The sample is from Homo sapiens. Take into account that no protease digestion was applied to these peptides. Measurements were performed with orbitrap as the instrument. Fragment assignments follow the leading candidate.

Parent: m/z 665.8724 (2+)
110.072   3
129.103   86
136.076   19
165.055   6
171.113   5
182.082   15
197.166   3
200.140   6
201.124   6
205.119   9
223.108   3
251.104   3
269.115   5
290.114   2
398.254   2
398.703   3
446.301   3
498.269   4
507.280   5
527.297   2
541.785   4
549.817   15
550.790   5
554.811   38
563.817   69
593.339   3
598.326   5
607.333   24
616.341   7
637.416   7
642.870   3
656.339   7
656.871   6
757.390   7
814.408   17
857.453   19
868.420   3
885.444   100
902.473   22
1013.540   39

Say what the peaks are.
y2 +SV 205.119, y4 +KI 446.301, b3 +RLQ 398.254, b4 +E 527.297, b5 +E 656.339, b6 +T 757.390, b7 +G 814.408, b8 +A 885.444, b9 +K 1013.540, b9 2+ 507.280, b10 2+ +I 563.817, b11 2+ +S 607.333, b7-H2O 2+ 398.703, b8-NH3 868.420, b9-H2O 2+ 498.269, b10-H2O 2+ 554.811, b11-H2O 2+ 598.326, a8 857.453, precursor-H2O 2+ 656.871, int. AK 200.140, int. IS 201.124

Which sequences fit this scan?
{"RLQEETGAKISV": 0.99}

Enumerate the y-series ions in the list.
y2 and y4.

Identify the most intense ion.
mz=885.444; ion=b8; description=the first 8 residues (RLQEETGA), charge 1+

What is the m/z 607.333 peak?
m/z: 607.333 | Ion: b11 2+ | Description: the first 11 residues (RLQEETGAKIS), charge 2+